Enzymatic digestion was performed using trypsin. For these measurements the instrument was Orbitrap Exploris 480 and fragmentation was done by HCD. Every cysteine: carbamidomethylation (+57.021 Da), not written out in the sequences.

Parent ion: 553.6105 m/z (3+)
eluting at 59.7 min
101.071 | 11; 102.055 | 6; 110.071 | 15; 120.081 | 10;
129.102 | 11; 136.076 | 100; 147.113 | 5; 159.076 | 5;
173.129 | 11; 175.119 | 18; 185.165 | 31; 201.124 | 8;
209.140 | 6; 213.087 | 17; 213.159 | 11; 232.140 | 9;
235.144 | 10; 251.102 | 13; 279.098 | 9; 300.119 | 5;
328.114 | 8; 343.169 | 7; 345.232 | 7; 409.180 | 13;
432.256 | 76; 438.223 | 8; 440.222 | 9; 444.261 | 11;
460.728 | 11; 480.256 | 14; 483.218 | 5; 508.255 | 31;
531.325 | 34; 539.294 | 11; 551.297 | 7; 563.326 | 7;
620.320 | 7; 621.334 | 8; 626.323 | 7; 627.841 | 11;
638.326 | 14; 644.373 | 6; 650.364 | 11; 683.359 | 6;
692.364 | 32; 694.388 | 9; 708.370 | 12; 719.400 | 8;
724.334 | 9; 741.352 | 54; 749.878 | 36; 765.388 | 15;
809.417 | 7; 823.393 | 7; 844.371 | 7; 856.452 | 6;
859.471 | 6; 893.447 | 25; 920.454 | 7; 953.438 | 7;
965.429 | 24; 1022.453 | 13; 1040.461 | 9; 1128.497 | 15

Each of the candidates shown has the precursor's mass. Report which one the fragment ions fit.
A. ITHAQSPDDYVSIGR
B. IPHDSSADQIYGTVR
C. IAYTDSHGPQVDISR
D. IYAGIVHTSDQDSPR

Candidate A: ITHAQSPDDYVSIGR. b and y ions with a match: 11 for A, 2 for B, 1 for C and 1 for D.

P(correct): 98%
Matched peaks: imm Q (101.071), imm H (110.071), imm Y (136.076), y1 (175.119), y2 (232.140), int SPD (300.119), int PDD (328.114), y4 (432.256), b9++ (483.218), y5 (531.325), b5 (551.297), b6-H2O (620.320), b6 (638.326), y6 (694.388), y7 (809.417), b9 (965.429), b10 (1128.497)
Further peaks fit a co-eluting peptide: RGEPVSDPDSIVSM(ox)R (3+), giving b4 (440.222), y4 (508.255), b5 (539.294), b6 (626.323), y6 (708.370), b7 (741.352), y7 (823.393), y8 (920.454), b9 (953.438), b10 (1040.461)